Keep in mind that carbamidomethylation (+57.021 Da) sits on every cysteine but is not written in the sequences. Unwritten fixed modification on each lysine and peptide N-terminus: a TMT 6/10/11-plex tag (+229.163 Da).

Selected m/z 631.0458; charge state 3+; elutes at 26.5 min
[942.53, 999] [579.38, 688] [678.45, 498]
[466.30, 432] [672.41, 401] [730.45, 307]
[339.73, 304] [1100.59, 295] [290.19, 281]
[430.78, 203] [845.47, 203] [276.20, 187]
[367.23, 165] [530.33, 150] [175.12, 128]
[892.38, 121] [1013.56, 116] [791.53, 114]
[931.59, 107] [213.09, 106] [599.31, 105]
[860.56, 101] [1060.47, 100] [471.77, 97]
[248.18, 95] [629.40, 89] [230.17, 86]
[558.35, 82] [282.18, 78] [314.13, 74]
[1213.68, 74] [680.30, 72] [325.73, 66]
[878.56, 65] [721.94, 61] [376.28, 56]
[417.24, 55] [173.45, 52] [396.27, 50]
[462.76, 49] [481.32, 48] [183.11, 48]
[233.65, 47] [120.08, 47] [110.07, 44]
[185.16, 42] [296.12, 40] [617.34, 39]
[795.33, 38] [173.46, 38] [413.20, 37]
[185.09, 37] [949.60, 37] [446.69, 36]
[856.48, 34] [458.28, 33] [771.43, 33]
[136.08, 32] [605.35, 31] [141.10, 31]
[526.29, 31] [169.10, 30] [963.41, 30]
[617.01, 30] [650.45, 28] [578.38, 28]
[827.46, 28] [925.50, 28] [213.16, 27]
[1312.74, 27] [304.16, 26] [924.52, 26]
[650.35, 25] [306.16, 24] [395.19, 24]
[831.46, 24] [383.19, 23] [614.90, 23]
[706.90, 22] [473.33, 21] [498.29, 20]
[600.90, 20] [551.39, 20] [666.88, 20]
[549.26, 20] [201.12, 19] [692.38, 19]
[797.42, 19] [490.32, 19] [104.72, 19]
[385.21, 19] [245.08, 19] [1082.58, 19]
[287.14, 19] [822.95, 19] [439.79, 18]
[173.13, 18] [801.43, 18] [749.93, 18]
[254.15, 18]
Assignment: HVIVLSAPDTVLIER (near certain, 99%)
Formula: C83[13C]4H148N21[15N]O24
Intensity explained: 73%
Backbone bonds with an ion: 14 of 14
Protein match: Adenylate kinase 8 (AK8, Q96MA6)
Position in protein: 160-174
Organism: Homo sapiens
Observed mass: 1890.116 Da
Identified fragments:
imm H	110.07
int(AP-CO)	141.10
int(AP)	169.10
int(LS-CO)	173.13
y1	175.12
int(LS-H2O)	183.11
int(PD-CO)	185.09
int(VI-CO)	185.16
int(LS)	201.12
int(PD)	213.09
int(VI)	213.16
intact tag	230.17
b2 2+	233.65
y2-NH3	287.14
b3 2+	290.19
int(PDT-H2O)	296.12
y2	304.16
int(PDT)	314.13
b4 2+	339.73
b1	367.23
b5 2+	396.27
int(PDTV)	413.20
y3	417.24
b6-H2O 2+	430.78
b6 2+	439.79
y8-H2O 2+	462.76
b2	466.30
y8 2+	471.77
int(PDTVL)	526.29
y4	530.33
a3	551.39
b3	579.38
y5	629.40
a4	650.45
b4	678.45
y6	730.45
b5	791.53
y7-H2O	827.46
y7	845.47
b6-H2O	860.56
b6	878.56
y8-H2O	924.52
y8-NH3	925.50
b7-H2O	931.59
y8	942.53
b7	949.60
y9	1013.56
y10-H2O	1082.58
y10	1100.59
y11	1213.68
y12	1312.74

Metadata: The sample under study is from Homo sapiens. The sample: material: sperm from semen; clinical group: normal. Proteins were subjected to digestion with trypsin. Note that the data were acquired on Orbitrap Fusion with HCD fragmentation.